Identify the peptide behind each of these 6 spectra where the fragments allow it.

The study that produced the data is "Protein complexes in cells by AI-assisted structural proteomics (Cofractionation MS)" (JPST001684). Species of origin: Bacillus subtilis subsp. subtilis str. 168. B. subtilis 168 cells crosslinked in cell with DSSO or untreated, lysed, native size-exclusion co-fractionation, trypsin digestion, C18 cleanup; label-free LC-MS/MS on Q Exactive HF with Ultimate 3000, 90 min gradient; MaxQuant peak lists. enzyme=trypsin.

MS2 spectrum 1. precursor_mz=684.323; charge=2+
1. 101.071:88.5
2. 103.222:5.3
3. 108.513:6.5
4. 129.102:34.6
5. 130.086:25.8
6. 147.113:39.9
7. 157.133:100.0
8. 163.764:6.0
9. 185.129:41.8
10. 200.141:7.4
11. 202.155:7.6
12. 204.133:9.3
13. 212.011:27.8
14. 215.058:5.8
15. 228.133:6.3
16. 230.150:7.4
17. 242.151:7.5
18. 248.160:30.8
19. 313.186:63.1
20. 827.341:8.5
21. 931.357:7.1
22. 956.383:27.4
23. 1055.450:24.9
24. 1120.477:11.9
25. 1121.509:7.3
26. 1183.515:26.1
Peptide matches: {"ALQVEADNEQTK and a sodium ion in place of a proton (+21.982 Da), position not fixed by the fragments": "90%"}
Interpreted peaks:
1. 101.071:88.5 immonium Q
2. 103.222:5.3 unassigned
3. 108.513:6.5 unassigned
4. 129.102:34.6 y1-H2O
5. 130.086:25.8 y1-NH3
6. 147.113:39.9 y1
7. 157.133:100.0 a2
8. 163.764:6.0 unassigned
9. 185.129:41.8 b2
10. 200.141:7.4 internal QV-CO
11. 202.155:7.6 unassigned
12. 204.133:9.3 unassigned
13. 212.011:27.8 unassigned
14. 215.058:5.8 unassigned
15. 228.133:6.3 internal QV
16. 230.150:7.4 y2-H2O
17. 242.151:7.5 internal LQ
18. 248.160:30.8 y2
19. 313.186:63.1 b3
20. 827.341:8.5 y7
21. 931.357:7.1 unassigned
22. 956.383:27.4 y8
23. 1055.450:24.9 y9
24. 1120.477:11.9 b10
25. 1121.509:7.3 unassigned
26. 1183.515:26.1 y10

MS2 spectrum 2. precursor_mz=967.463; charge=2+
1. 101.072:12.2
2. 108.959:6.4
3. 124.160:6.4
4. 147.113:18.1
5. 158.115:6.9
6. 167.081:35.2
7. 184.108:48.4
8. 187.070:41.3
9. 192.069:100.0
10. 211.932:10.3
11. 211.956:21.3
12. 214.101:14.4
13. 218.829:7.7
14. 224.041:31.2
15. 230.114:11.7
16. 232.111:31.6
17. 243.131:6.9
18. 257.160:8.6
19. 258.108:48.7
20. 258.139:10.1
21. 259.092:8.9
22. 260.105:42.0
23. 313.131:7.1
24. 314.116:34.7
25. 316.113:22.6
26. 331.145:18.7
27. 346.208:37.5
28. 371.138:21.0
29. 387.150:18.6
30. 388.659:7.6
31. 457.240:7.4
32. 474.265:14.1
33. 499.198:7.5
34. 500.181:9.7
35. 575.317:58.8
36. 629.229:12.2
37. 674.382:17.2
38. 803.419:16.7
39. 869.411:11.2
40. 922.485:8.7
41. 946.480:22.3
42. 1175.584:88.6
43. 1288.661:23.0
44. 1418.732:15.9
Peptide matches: {"QMAGEEITQE[Methyl]EVTQAQK": "85%", "anything else": "15%"}
Interpreted peaks:
1. 101.072:12.2 a1
2. 108.959:6.4 unassigned
3. 124.160:6.4 unassigned
4. 147.113:18.1 y1
5. 158.115:6.9 unassigned
6. 167.081:35.2 unassigned
7. 184.108:48.4 unassigned
8. 187.070:41.3 internal GE
9. 192.069:100.0 unassigned
10. 211.932:10.3 unassigned
11. 211.956:21.3 unassigned
12. 214.101:14.4 unassigned
13. 218.829:7.7 unassigned
14. 224.041:31.2 unassigned
15. 230.114:11.7 internal TQ
16. 232.111:31.6 a2
17. 243.131:6.9 internal EI
18. 257.160:8.6 y2-H2O
19. 258.108:48.7 internal AGE
20. 258.139:10.1 unassigned
21. 259.092:8.9 internal EE
22. 260.105:42.0 b2
23. 313.131:7.1 b3-H2O
24. 314.116:34.7 b3-NH3
25. 316.113:22.6 internal GEE
26. 331.145:18.7 b3
27. 346.208:37.5 y3
28. 371.138:21.0 b4-NH3
29. 387.150:18.6 internal AGEE
30. 388.659:7.6 unassigned
31. 457.240:7.4 y4-NH3
32. 474.265:14.1 y4
33. 499.198:7.5 b5-H2O
34. 500.181:9.7 b5-NH3
35. 575.317:58.8 y5
36. 629.229:12.2 b6-NH3
37. 674.382:17.2 y6
38. 803.419:16.7 y7
39. 869.411:11.2 unassigned
40. 922.485:8.7 unassigned
41. 946.480:22.3 y8
42. 1175.584:88.6 y10
43. 1288.661:23.0 y11
44. 1418.732:15.9 unassigned

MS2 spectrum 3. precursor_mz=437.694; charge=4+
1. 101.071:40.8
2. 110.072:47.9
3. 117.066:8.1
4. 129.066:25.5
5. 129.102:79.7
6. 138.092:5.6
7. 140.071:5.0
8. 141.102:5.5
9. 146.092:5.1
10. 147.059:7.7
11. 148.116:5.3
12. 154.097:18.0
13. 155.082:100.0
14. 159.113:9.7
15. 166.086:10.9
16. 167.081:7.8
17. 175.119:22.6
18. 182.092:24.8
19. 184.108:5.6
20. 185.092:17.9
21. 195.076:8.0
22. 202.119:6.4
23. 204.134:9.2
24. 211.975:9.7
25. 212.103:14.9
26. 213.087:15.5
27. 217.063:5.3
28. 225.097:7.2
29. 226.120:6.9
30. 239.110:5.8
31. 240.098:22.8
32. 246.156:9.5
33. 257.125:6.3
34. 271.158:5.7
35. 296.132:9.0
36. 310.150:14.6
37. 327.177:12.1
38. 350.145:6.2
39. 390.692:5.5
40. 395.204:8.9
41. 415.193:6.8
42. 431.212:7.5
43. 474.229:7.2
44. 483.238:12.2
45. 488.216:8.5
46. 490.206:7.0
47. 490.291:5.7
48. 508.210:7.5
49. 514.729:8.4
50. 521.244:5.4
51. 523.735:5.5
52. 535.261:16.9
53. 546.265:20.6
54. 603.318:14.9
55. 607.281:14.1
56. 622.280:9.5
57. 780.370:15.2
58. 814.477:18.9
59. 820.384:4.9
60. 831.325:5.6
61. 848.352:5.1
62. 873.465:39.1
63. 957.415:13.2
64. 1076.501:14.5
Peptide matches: {"GSVM[Oxidation]NPNDHPHGGGE[Methyl]GR": "30%", "anything else": "70%"}
Interpreted peaks:
1. 101.071:40.8 unassigned
2. 110.072:47.9 immonium H
3. 117.066:8.1 a2
4. 129.066:25.5 unassigned
5. 129.102:79.7 unassigned
6. 138.092:5.6 unassigned
7. 140.071:5.0 unassigned
8. 141.102:5.5 unassigned
9. 146.092:5.1 unassigned
10. 147.059:7.7 unassigned
11. 148.116:5.3 unassigned
12. 154.097:18.0 unassigned
13. 155.082:100.0 unassigned
14. 159.113:9.7 unassigned
15. 166.086:10.9 unassigned
16. 167.081:7.8 unassigned
17. 175.119:22.6 y1
18. 182.092:24.8 unassigned
19. 184.108:5.6 unassigned
20. 185.092:17.9 unassigned
21. 195.076:8.0 unassigned
22. 202.119:6.4 unassigned
23. 204.134:9.2 unassigned
24. 211.975:9.7 unassigned
25. 212.103:14.9 unassigned
26. 213.087:15.5 unassigned
27. 217.063:5.3 unassigned
28. 225.097:7.2 unassigned
29. 226.120:6.9 b3-H2O
30. 239.110:5.8 unassigned
31. 240.098:22.8 unassigned
32. 246.156:9.5 unassigned
33. 257.125:6.3 unassigned
34. 271.158:5.7 unassigned
35. 296.132:9.0 unassigned
36. 310.150:14.6 unassigned
37. 327.177:12.1 unassigned
38. 350.145:6.2 unassigned
39. 390.692:5.5 y8++
40. 395.204:8.9 unassigned
41. 415.193:6.8 y12+++
42. 431.212:7.5 unassigned
43. 474.229:7.2 unassigned
44. 483.238:12.2 unassigned
45. 488.216:8.5 unassigned
46. 490.206:7.0 unassigned
47. 490.291:5.7 unassigned
48. 508.210:7.5 unassigned
49. 514.729:8.4 unassigned
50. 521.244:5.4 unassigned
51. 523.735:5.5 unassigned
52. 535.261:16.9 unassigned
53. 546.265:20.6 y6
54. 603.318:14.9 unassigned
55. 607.281:14.1 unassigned
56. 622.280:9.5 y12++
57. 780.370:15.2 y8
58. 814.477:18.9 unassigned
59. 820.384:4.9 unassigned
60. 831.325:5.6 b8
61. 848.352:5.1 unassigned
62. 873.465:39.1 unassigned
63. 957.415:13.2 unassigned
64. 1076.501:14.5 unassigned

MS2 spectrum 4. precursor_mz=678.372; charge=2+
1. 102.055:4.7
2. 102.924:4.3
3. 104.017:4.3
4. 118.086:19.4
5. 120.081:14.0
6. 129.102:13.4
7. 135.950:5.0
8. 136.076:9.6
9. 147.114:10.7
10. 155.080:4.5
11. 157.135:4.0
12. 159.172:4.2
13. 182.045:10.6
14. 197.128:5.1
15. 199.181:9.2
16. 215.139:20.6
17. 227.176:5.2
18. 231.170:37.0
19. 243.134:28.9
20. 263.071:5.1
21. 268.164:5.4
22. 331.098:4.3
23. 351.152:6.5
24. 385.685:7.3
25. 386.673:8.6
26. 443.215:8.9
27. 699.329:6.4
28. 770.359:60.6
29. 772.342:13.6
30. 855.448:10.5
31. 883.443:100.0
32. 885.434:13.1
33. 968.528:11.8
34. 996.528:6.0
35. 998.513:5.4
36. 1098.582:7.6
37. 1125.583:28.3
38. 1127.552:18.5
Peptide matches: {"R[Methyl]GDGAPMAIIELV": "50%", "RGD[Methyl]GAPMAIIELV": "35%", "anything else": "15%"}
The peaks do not settle the modification site.
Interpreted peaks for the leading candidate:
1. 102.055:4.7 immonium E
2. 102.924:4.3 unassigned
3. 104.017:4.3 unassigned
4. 118.086:19.4 y1
5. 120.081:14.0 unassigned
6. 129.102:13.4 unassigned
7. 135.950:5.0 unassigned
8. 136.076:9.6 unassigned
9. 147.114:10.7 unassigned
10. 155.080:4.5 unassigned
11. 157.135:4.0 unassigned
12. 159.172:4.2 unassigned
13. 182.045:10.6 unassigned
14. 197.128:5.1 unassigned
15. 199.181:9.2 internal II-CO
16. 215.139:20.6 internal IE-CO
17. 227.176:5.2 internal II
18. 231.170:37.0 y2
19. 243.134:28.9 internal IE
20. 263.071:5.1 unassigned
21. 268.164:5.4 unassigned
22. 331.098:4.3 unassigned
23. 351.152:6.5 unassigned
24. 385.685:7.3 b8++
25. 386.673:8.6 unassigned
26. 443.215:8.9 unassigned
27. 699.329:6.4 b7
28. 770.359:60.6 b8
29. 772.342:13.6 unassigned
30. 855.448:10.5 a9
31. 883.443:100.0 b9
32. 885.434:13.1 unassigned
33. 968.528:11.8 a10
34. 996.528:6.0 b10
35. 998.513:5.4 unassigned
36. 1098.582:7.6 unassigned
37. 1125.583:28.3 b11
38. 1127.552:18.5 unassigned

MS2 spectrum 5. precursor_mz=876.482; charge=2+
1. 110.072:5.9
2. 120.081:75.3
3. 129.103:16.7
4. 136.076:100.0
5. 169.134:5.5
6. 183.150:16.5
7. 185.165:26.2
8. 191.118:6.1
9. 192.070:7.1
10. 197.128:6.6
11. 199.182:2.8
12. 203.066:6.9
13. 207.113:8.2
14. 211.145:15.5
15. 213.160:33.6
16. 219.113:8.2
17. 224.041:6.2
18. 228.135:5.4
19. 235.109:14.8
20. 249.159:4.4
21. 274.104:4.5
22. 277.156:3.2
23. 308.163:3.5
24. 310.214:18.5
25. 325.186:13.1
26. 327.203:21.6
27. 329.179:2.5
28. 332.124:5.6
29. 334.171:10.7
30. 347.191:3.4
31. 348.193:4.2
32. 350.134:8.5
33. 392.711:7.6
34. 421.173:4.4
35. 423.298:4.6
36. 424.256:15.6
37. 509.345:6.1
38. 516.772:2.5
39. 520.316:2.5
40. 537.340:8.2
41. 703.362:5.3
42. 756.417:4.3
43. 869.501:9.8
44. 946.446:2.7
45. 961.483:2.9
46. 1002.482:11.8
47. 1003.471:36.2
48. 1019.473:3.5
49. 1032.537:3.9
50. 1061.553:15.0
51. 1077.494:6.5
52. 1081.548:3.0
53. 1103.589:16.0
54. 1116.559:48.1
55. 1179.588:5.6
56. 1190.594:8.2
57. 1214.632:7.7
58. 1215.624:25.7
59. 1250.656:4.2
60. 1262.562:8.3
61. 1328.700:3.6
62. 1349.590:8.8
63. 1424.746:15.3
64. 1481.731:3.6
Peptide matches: {"VLNPIVIGNENEIQ[Deamidated]AK": "80%", "VLNPIVIGNEN[Deamidated]EIQAK": "15%"}
The peaks do not settle the modification site.
Interpreted peaks for the leading candidate:
1. 110.072:5.9 unassigned
2. 120.081:75.3 unassigned
3. 129.103:16.7 y1-H2O
4. 136.076:100.0 unassigned
5. 169.134:5.5 unassigned
6. 183.150:16.5 unassigned
7. 185.165:26.2 a2
8. 191.118:6.1 unassigned
9. 192.070:7.1 unassigned
10. 197.128:6.6 unassigned
11. 199.182:2.8 unassigned
12. 203.066:6.9 unassigned
13. 207.113:8.2 unassigned
14. 211.145:15.5 unassigned
15. 213.160:33.6 b2
16. 219.113:8.2 unassigned
17. 224.041:6.2 unassigned
18. 228.135:5.4 unassigned
19. 235.109:14.8 unassigned
20. 249.159:4.4 unassigned
21. 274.104:4.5 unassigned
22. 277.156:3.2 unassigned
23. 308.163:3.5 unassigned
24. 310.214:18.5 internal PIV
25. 325.186:13.1 internal LNP
26. 327.203:21.6 b3
27. 329.179:2.5 unassigned
28. 332.124:5.6 unassigned
29. 334.171:10.7 unassigned
30. 347.191:3.4 y3
31. 348.193:4.2 unassigned
32. 350.134:8.5 unassigned
33. 392.711:7.6 unassigned
34. 421.173:4.4 unassigned
35. 423.298:4.6 internal PIVI
36. 424.256:15.6 b4
37. 509.345:6.1 a5
38. 516.772:2.5 unassigned
39. 520.316:2.5 b5-NH3
40. 537.340:8.2 b5
41. 703.362:5.3 y6
42. 756.417:4.3 unassigned
43. 869.501:9.8 unassigned
44. 946.446:2.7 y8
45. 961.483:2.9 unassigned
46. 1002.482:11.8 unassigned
47. 1003.471:36.2 y9
48. 1019.473:3.5 unassigned
49. 1032.537:3.9 unassigned
50. 1061.553:15.0 unassigned
51. 1077.494:6.5 unassigned
52. 1081.548:3.0 unassigned
53. 1103.589:16.0 unassigned
54. 1116.559:48.1 y10
55. 1179.588:5.6 unassigned
56. 1190.594:8.2 unassigned
57. 1214.632:7.7 unassigned
58. 1215.624:25.7 y11
59. 1250.656:4.2 unassigned
60. 1262.562:8.3 unassigned
61. 1328.700:3.6 y12
62. 1349.590:8.8 unassigned
63. 1424.746:15.3 unassigned
64. 1481.731:3.6 unassigned

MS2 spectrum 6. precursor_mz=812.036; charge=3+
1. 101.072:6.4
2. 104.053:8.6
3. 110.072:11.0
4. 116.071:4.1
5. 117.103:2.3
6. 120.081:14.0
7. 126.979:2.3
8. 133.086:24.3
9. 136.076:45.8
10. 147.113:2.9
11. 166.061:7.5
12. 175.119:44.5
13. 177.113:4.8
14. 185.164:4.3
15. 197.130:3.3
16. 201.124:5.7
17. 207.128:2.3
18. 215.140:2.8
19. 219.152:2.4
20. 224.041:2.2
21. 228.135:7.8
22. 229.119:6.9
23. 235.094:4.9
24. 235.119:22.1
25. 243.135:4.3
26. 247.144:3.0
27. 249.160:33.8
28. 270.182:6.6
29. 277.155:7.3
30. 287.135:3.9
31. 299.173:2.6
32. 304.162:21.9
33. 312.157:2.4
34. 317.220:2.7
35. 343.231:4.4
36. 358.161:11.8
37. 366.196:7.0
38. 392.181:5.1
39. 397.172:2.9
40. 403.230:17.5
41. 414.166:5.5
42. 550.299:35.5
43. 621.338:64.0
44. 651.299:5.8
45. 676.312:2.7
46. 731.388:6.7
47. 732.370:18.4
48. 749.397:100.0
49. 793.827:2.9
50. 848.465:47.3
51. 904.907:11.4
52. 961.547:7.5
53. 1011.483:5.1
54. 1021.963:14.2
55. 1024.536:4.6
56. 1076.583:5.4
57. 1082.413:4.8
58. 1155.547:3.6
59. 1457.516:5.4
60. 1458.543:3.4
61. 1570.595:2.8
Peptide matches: {"IYDPHTYEGMEDLVQAFVER and a sodium ion in place of a proton (+21.982 Da), position not fixed by the fragments": "90%"}
Interpreted peaks:
1. 101.072:6.4 immonium Q
2. 104.053:8.6 immonium M
3. 110.072:11.0 immonium H
4. 116.071:4.1 unassigned
5. 117.103:2.3 unassigned
6. 120.081:14.0 immonium F
7. 126.979:2.3 unassigned
8. 133.086:24.3 unassigned
9. 136.076:45.8 immonium Y
10. 147.113:2.9 unassigned
11. 166.061:7.5 unassigned
12. 175.119:44.5 y1
13. 177.113:4.8 unassigned
14. 185.164:4.3 unassigned
15. 197.130:3.3 unassigned
16. 201.124:5.7 internal DL-CO
17. 207.128:2.3 unassigned
18. 215.140:2.8 unassigned
19. 219.152:2.4 unassigned
20. 224.041:2.2 unassigned
21. 228.135:7.8 internal VQ
22. 229.119:6.9 internal DL
23. 235.094:4.9 unassigned
24. 235.119:22.1 internal PH
25. 243.135:4.3 unassigned
26. 247.144:3.0 internal FV
27. 249.160:33.8 a2
28. 270.182:6.6 unassigned
29. 277.155:7.3 b2
30. 287.135:3.9 y2-NH3
31. 299.173:2.6 internal VQA
32. 304.162:21.9 y2
33. 312.157:2.4 unassigned
34. 317.220:2.7 unassigned
35. 343.231:4.4 unassigned
36. 358.161:11.8 internal EDL
37. 366.196:7.0 y6-H2O++
38. 392.181:5.1 b3
39. 397.172:2.9 unassigned
40. 403.230:17.5 y3
41. 414.166:5.5 unassigned
42. 550.299:35.5 y4
43. 621.338:64.0 y5
44. 651.299:5.8 unassigned
45. 676.312:2.7 unassigned
46. 731.388:6.7 y6-H2O
47. 732.370:18.4 y6-NH3
48. 749.397:100.0 y6
49. 793.827:2.9 b13++
50. 848.465:47.3 y7
51. 904.907:11.4 y15++
52. 961.547:7.5 y8
53. 1011.483:5.1 unassigned
54. 1021.963:14.2 y17++
55. 1024.536:4.6 unassigned
56. 1076.583:5.4 y9
57. 1082.413:4.8 unassigned
58. 1155.547:3.6 unassigned
59. 1457.516:5.4 unassigned
60. 1458.543:3.4 unassigned
61. 1570.595:2.8 unassigned